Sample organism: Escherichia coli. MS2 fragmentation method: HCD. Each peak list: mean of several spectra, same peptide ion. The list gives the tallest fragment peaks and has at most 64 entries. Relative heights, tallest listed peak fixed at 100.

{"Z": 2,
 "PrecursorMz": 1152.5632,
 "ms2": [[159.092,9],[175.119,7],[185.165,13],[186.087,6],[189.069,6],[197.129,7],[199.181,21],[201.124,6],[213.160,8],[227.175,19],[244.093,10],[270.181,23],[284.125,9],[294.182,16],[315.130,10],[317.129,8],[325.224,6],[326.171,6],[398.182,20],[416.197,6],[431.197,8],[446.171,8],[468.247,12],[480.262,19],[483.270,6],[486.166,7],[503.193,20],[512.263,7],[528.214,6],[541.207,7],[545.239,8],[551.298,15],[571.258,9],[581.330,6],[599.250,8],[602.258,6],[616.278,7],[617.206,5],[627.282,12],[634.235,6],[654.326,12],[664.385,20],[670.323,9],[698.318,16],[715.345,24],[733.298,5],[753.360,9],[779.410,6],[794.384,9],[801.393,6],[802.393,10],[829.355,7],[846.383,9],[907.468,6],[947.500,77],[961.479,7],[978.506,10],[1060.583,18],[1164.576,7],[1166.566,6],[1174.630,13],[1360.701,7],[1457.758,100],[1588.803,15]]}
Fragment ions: [(159.092, "immonium W"), (185.165, "a2"), (189.069, "GM internal"), (213.160, "b2"), (270.181, "b3"), (284.125, "PAD internal"), (294.182, "y2"), (398.182, "PWN internal"), (431.197, "IGME internal"), (468.247, "PADLA internal"), (480.262, "y3"), (551.298, "y4"), (627.282, "b6-H2O"), (654.326, "PADLAW internal"), (664.385, "y5"), (698.318, "b7-H2O"), (779.410, "y6"), (829.355, "b8-H2O"), (947.500, "y8"), (1060.583, "y9"), (1174.630, "y10"), (1360.701, "y11"), (1457.758, "y12"), (1588.803, "y13")]
Match: VIGMEN[Deamidated]AMPWNLPADLAWFK
Match confidence: 0.99
Modified residues: deamidation on N6
Theoretical neutral mass: 2303.1119 Da
Intensity explained: 57%
Bonds covered: 13 of 19
Species: Escherichia coli
Order not shown by the fragments: V1-I2, M4-A7, P13-A14, F19-K20